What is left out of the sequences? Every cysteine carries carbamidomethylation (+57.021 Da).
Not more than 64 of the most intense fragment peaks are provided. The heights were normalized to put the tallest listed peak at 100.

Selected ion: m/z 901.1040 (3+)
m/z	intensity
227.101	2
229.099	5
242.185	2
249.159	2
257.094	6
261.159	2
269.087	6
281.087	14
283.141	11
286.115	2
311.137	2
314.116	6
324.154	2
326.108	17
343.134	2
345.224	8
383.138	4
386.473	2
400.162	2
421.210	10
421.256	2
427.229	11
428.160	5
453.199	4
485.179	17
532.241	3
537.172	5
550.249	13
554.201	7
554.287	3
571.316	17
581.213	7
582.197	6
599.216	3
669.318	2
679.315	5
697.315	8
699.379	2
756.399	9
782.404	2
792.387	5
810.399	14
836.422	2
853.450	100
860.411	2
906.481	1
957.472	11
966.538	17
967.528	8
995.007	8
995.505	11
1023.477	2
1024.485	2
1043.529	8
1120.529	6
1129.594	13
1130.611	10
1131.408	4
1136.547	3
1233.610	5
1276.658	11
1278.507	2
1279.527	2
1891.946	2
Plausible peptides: {"CLGNGNPPPEEFLFYLPGQPEGIR": "90%"}
Mods: only the fixed ones; Elemental formula: C123H181N31O36S; Calculated mass: 2700.3006 Da; Intensity explained: 63%; Backbone bonds with an ion: 11 of 23; Order taken from the database: C1-N6, P9-L13, P20-E21, G22-R24
Peak identities: y3 (345.224) | y5 (571.316) | y6 (699.379) | y7 (756.399) | y8 (853.450) | y8 2+ (427.229) | y9 (966.538) | y10 (1129.594) | y11 (1276.658) | y16 (1891.946) | y17 2+ (995.007) | y18 2+ (1043.529) | y5-NH3 (554.287) | y8-NH3 (836.422) | b4-NH3 (428.160) | b5-NH3 (485.179) | b6-NH3 (599.216) | int(PE) (227.101) | int(FL) (261.159) | int(PGQ) (283.141) | int(NGN) (286.115) | int(FY) (311.137) | int(PPE) (324.154) | int(GNGN) (343.134) | int(PPPE) (421.210) | int(PPEE) (453.199) | int(PPPEE) (550.249) | int(PPPEEF) (697.315) | y17 2+ M+1 (995.505)

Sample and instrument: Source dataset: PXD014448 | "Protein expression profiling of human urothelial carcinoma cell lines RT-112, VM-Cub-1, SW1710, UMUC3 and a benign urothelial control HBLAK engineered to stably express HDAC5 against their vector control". Taxonomy: Homo sapiens. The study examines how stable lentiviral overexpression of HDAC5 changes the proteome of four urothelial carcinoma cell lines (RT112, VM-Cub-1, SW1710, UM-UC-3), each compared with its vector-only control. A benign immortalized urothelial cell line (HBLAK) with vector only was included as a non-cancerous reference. The sample: strain: VM-CUB-1; material: cultured cells; genotype: empty vector control; health: urothelial carcinoma; medium: DMEM GlutaMAX with 10% fetal calf serum. Protease used: trypsin. Spectra from Q Exactive, fragmentation method HCD.